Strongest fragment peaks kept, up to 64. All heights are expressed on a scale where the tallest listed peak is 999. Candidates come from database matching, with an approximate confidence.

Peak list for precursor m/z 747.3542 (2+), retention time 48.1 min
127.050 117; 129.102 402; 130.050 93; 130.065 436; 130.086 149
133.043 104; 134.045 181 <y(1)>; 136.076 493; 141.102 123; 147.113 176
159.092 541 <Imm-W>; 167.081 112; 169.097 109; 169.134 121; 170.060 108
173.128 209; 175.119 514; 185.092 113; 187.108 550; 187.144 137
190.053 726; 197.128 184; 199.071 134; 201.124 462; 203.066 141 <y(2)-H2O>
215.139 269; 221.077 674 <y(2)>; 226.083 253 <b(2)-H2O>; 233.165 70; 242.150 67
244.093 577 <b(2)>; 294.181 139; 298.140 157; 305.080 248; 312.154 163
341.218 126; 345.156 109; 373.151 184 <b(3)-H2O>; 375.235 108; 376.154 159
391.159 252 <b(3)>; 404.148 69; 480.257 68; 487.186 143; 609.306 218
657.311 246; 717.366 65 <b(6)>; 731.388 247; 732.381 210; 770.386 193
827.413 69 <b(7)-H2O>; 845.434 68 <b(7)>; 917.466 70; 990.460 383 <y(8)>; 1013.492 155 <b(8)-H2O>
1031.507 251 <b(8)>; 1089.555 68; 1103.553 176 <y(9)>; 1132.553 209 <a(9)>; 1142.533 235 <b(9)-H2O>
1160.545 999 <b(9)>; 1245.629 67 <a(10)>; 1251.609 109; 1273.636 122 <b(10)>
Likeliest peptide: ENFIGRQWEISD
Match confidence: 99%
Formula: C66H96N18O22 | Theoretical neutral mass: 1492.6947 Da | Cleavages seen: 9 of 11 | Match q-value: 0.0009 | Protein: Beta-crystallin A3 (CRYBA1, P05813) | Position in protein: 132-143 | Organism: Homo sapiens | Precursor neutral mass: 1492.694 Da | Order not fixed by the main ion series: E1-N2, G5-R6

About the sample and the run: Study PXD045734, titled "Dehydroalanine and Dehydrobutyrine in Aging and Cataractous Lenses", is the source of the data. The sample comes from Homo sapiens. Experimental condition: material: lens fiber cells; extract: urea-insoluble fraction; lens region: inner nucleus. The enzyme used for digestion was trypsin. Instrument = Q Exactive; fragmentation = HCD.